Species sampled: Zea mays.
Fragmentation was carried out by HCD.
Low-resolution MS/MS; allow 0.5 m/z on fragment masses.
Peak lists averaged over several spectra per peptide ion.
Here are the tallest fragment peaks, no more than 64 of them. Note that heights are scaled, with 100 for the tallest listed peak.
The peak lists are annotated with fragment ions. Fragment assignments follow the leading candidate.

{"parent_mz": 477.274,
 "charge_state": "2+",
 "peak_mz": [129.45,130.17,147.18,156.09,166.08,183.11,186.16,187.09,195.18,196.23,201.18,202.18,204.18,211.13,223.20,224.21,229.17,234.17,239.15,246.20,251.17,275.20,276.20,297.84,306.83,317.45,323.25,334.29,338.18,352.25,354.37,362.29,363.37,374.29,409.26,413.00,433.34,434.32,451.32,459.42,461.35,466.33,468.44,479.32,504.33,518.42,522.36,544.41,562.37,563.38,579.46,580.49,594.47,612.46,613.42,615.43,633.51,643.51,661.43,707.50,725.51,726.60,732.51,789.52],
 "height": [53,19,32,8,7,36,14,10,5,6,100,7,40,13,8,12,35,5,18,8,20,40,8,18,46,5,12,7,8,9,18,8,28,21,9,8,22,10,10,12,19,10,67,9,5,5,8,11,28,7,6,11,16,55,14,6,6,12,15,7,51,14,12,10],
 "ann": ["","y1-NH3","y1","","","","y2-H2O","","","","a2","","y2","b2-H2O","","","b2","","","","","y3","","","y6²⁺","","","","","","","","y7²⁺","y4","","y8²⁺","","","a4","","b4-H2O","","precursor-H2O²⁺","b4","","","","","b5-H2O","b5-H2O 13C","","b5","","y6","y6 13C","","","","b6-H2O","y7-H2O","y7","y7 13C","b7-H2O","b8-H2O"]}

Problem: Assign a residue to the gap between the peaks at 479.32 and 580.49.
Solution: A gap of 101.17 fits threonine (T), residue mass 101.05.

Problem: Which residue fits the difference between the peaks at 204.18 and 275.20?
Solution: It works out to 71.02, which fits alanine (A) (residue mass 71.04).

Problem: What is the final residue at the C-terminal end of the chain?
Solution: K, that is, lysine.

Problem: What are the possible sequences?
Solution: EVLHTVAGK 0.99

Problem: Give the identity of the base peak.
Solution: The ion a2 gives the peak at m/z 201.18; it corresponds to the first 2 residues (EV), charge 1+, minus CO.

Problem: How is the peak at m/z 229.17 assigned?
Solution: The annotation at m/z 229.17 is b2, which stands for the first 2 residues (EV), charge 1+.

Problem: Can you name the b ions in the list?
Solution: b2, b4 and b5.